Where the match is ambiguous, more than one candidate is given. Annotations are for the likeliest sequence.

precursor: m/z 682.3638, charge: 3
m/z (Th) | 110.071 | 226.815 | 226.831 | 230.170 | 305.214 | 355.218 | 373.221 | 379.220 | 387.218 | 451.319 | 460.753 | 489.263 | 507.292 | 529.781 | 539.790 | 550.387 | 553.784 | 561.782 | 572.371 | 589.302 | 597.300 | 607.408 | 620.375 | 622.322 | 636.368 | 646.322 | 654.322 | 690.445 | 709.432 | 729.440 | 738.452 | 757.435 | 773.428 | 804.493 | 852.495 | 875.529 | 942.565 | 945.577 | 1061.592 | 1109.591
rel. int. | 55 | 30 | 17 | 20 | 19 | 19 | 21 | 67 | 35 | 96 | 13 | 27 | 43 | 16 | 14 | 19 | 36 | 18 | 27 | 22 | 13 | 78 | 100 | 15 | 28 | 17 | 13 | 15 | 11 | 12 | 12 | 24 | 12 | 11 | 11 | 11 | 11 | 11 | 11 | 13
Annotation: 451.319 -> y1 +K[+304.2071] | 550.387 -> y2 +V | 607.408 -> y3 +G | 507.292 -> b2 +[+304.2071]-MA | 620.375 -> b3 +L | 757.435 -> b4 +H | 379.220 -> b4(2+) | 460.753 -> b5(2+) +Y | 489.263 -> b6(2+) +G | 553.784 -> b7(2+) +E | 589.302 -> b8(2+) +A | 646.322 -> b9(2+) +N | 690.445 -> y4-CH4SO | 804.493 -> y5-CH4SO | 875.529 -> y6-CH4SO | 1061.592 -> y8-CH4SO | 729.440 -> a4 | 110.071 -> imm. H | 305.214 -> intact tag
Suggested sequence: [+304.2071]-MALHYGEANM[+15.9949]GVK[+304.2071]
Probability correct: 75%
Other possibilities: [+304.2071]-M[+15.9949]ALHYGEANMGVK[+304.2071] - 20%
Too few site-determining ions to place the modification firmly.
Taxon: Bdellovibrio bacteriovorus

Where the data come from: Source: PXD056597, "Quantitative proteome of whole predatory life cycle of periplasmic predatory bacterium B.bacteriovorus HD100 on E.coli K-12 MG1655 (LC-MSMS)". The sample derives from Bdellovibrio bacteriovorus HD100. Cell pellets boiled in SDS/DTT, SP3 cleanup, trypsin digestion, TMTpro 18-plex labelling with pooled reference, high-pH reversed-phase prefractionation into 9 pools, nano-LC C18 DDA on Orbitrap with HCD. Recorded for this sample: strain: HD100 and K-12 MG1655; material: cell pellet; genotype: wild type; medium: Ca/HEPES buffer. Digestion protease: trypsin. Run on Orbitrap Fusion Lumos.